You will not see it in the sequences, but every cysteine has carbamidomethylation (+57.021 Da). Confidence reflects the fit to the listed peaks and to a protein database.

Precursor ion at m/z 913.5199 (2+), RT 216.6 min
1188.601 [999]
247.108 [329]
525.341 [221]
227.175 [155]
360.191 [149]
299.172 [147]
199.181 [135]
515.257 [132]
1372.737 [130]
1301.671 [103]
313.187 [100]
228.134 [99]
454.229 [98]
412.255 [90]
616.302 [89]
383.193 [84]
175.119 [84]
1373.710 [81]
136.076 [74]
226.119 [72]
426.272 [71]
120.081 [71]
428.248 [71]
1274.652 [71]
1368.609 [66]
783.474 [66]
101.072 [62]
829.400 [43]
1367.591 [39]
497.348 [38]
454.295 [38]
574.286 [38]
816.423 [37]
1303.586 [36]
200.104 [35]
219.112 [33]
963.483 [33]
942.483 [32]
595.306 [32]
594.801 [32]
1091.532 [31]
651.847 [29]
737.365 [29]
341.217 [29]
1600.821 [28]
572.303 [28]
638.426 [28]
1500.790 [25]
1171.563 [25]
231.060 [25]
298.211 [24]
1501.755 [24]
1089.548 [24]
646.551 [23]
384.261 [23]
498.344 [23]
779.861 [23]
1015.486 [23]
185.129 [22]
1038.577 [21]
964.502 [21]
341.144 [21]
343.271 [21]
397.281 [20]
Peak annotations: 1188.601 [y(10)] | 525.341 [b(5)] | 227.175 [b(2)] | 299.172 [int VQA] | 199.181 [a(2)] | 515.257 [y(4)] | 1372.737 [y(12)] | 1301.671 [y(11)] | 313.187 [int QAL] | 228.134 [int VQ] | 412.255 [int IVQA] | 616.302 [y(5)] | 175.119 [y(1)] | 226.119 [int PQ] | 120.081 [imm F] | 101.072 [imm Q] | 497.348 [a(5)] | 454.295 [b(4)] | 816.423 [y(7)] | 200.104 [int QA] | 963.483 [y(8)] | 595.306 [y(10)++ iso1] | 594.801 [y(10)++] | 1091.532 [y(9)] | 341.217 [int IVQ] | 638.426 [b(6)] | 1500.790 [y(13)] | 1171.563 [y(10)-NH3] | 185.129 [int AL] | 341.144 [int PQD]
Sequences that fit: {"IIVQALPQFTVTPQDR": "99%"}
Modified residues: none
Molecular formula: C83H136N22O24
Precursor error: +8.5 ppm
Bonds covered: 11 of 15
Observed mass: 1825.025 Da
Order taken from the database: T10-V11, P13-D15

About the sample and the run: Source species: Homo sapiens. Precursors were fragmented using HCD.